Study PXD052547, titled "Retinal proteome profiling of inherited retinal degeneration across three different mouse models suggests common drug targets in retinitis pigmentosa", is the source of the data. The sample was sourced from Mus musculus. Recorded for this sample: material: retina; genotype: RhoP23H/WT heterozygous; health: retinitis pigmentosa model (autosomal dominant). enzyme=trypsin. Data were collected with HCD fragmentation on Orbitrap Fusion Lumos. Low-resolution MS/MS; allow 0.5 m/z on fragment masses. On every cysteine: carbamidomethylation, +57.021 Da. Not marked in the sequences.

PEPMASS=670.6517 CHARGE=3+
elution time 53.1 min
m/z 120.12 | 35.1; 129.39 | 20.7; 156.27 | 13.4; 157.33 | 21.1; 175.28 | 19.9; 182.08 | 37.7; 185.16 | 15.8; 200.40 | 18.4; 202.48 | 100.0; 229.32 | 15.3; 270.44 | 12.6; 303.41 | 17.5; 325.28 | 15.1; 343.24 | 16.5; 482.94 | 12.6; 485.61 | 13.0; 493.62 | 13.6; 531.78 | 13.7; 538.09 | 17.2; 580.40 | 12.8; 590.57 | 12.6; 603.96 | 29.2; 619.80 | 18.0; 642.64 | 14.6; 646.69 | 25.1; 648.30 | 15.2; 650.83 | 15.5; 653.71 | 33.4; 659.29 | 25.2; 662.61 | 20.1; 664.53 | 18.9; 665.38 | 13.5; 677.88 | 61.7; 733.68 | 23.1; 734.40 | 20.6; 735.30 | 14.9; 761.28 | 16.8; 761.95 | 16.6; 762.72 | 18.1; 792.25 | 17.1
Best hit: SNLNNIDFQMAAEEEKR with an M+1 precursor, about even, 50% / anything else, about even, 50%
Peaks accounted for:
120.12 → Imm-F
157.33 → y1-H2O
175.28 → y1
185.16 → b2-NH3
202.48 → b2
303.41 → y2
619.80 → y10^2
664.53 → precursor-H2O^3